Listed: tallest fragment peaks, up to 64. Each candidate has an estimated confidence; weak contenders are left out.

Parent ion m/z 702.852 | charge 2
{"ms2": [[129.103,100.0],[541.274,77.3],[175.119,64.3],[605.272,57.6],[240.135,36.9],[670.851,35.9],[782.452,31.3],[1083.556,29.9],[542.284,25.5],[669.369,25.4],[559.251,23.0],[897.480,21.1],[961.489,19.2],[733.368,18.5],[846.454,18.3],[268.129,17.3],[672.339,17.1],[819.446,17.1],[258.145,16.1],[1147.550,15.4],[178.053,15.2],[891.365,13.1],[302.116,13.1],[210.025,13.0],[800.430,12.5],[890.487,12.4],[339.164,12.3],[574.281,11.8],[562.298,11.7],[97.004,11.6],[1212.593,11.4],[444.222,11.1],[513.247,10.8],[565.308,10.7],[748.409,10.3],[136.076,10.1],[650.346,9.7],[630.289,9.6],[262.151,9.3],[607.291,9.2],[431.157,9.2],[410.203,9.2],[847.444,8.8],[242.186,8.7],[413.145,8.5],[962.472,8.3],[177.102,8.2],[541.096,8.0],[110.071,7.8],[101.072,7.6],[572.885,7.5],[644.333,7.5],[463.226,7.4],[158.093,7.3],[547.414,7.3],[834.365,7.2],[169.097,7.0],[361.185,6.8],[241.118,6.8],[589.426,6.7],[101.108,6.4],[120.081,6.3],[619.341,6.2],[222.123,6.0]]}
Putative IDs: {"KEWDLKPM(+15.99)ADR": "99%"}
Formula: C61H97N17O19S
Calculated monoisotopic mass: 1403.6867 Da
Backbone bonds with an ion: 8 of 10
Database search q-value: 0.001
Neutral mass: 1403.689 Da
Stretches of unproven order: K1-E2, A9-D10
Interpreted peaks: 541.274 y5-CH4SO; 175.119 y1; 605.272 y5; 240.135 b2-H2O; 670.851 precursor-CH4SO 2+; 782.452 y7-CH4SO; 1083.556 y9-CH4SO; 542.284 y9-CH4SO 2+; 669.369 y6-CH4SO; 559.251 b4; 897.480 b7; 961.489 y8; 733.368 y6; 846.454 y7; 672.339 b5; 258.145 b2; 1147.550 y9; 800.430 b6; 574.281 y9 2+; 1212.593 b10-H2O; 444.222 b3; 630.289 y10-NH3 2+; 607.291 b10-NH3 2+; 431.157 int(EWD); 413.145 int(EWD-H2O); 158.093 y1-NH3; 361.185 y3; 241.118 b2-NH3; 101.108 a1

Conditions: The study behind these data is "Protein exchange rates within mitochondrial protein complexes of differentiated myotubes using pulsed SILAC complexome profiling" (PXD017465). Sample organism: Mus musculus. Recorded for this sample: strain: C2C12; material: differentiated myotubes, mitochondrial fraction; treatment: pulsed SILAC heavy arginine and lysine; time: 6 hours labelling. Protein cleavage by trypsin. The instrument was Q Exactive, and the fragmentation method was HCD.